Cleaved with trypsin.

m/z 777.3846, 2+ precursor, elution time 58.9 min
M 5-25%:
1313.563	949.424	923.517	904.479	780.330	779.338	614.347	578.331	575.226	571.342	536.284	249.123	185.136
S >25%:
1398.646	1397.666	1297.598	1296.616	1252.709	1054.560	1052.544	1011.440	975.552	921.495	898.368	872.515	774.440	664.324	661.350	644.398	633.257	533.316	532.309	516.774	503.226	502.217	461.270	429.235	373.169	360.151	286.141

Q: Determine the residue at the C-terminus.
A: Lysine, written K.

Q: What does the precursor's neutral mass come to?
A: Neutral mass = 2 × (m/z − 1.00728) = 1552.755 Da.

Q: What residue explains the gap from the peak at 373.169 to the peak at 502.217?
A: Here the gap is 129.048, a match for glutamate (E) with its residue mass of 129.043.

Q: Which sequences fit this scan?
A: [+57.0215]-VTDEMFLEALNSK [90%]

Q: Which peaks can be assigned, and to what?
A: 373.169 (b_3) | 461.270 (y_4) | 502.217 (b_4) | 532.309 (y_5) | 633.257 (b_5) | 661.350 (y_6) | 774.440 (y_7) | 780.330 (b_6) | 904.479 (y_8-NH3) | 921.495 (y_8) | 1052.544 (y_9) | 1296.616 (y_11) | 1397.666 (y_12)